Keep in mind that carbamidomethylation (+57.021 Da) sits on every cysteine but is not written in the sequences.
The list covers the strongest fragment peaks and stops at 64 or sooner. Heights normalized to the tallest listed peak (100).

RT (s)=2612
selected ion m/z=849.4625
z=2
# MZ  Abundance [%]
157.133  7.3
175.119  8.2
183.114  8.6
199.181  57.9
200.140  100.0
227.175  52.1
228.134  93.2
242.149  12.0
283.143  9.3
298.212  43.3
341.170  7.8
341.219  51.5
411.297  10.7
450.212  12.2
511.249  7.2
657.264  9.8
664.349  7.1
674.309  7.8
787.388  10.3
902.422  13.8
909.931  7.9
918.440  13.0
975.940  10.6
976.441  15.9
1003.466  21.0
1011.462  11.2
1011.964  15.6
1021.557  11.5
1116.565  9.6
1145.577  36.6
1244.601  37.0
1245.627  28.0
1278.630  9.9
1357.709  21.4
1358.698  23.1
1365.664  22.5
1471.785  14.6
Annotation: 511.25 y(4), 674.31 y(5), 787.39 y(6), 902.42 y(7), 1003.47 y(8), 1116.57 y(9), 1244.60 y(11), 1357.71 y(12), 228.13 b(2), 341.22 b(3), 200.14 a(2), 199.18 int(II-CO), 227.18 int(II), 242.15 int(LGA)
Potential peptides:
- NIILGAITDLYNSYK | 99%
Modified residues: none
Molecular formula: C78H124N18O24
Calculated mass: 1696.9036 Da
Backbone bonds with an ion: 9 of 14
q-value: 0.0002
Order not fixed by the main ion series: N1-I2, G5-A6, N12-K15

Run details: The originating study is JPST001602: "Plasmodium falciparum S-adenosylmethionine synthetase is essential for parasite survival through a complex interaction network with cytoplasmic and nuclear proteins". Conditions of this sample: organism: Plasmodium falciparum; strain: NF54; extract: streptavidin pull-down of biotinylated proteins; method: nanoLC-MS/MS Orbitrap Exploris 480 DDA positive mode. Digestion was done with trypsin. MS2 fragmentation method: HCD.